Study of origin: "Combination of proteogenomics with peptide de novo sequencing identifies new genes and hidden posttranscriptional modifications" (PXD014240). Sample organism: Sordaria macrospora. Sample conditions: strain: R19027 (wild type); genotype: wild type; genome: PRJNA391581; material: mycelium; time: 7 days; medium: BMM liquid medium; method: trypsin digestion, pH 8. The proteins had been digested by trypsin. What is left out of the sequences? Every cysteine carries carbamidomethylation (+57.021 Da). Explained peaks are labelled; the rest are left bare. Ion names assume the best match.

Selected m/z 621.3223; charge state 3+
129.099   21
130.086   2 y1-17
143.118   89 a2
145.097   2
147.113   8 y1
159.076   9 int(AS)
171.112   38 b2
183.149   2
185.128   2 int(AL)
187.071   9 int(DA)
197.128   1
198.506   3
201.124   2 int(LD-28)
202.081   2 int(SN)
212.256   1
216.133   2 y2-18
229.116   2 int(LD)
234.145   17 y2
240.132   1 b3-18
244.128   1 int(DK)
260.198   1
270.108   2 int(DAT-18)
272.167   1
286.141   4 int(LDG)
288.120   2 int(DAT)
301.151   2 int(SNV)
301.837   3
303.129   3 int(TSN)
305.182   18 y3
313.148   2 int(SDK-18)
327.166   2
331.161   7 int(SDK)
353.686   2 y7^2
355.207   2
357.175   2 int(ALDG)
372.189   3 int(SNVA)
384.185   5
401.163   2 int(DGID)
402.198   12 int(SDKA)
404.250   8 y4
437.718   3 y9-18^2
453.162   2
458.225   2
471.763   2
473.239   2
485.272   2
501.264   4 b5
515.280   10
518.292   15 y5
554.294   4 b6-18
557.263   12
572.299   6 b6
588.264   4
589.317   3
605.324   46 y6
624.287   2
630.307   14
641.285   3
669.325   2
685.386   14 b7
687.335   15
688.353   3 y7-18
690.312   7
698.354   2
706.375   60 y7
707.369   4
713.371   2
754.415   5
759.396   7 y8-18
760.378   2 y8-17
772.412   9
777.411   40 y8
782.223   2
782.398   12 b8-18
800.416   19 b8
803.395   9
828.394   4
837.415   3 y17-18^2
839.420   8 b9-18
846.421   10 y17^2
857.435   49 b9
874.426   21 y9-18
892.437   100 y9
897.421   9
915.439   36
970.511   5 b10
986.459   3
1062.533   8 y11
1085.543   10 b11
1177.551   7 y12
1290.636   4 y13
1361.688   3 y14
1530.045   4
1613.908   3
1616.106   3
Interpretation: AVSDKALDGIDATSNVASK, probability 0.99
Mods: none
Monoisotopic mass: 1860.9429 Da
Share of listed intensity explained: 76%
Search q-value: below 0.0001
Protein match: LEA domain protein (SMACR_05938, A0A8S8ZK75)
Location: 52-70
Organism: Sordaria macrospora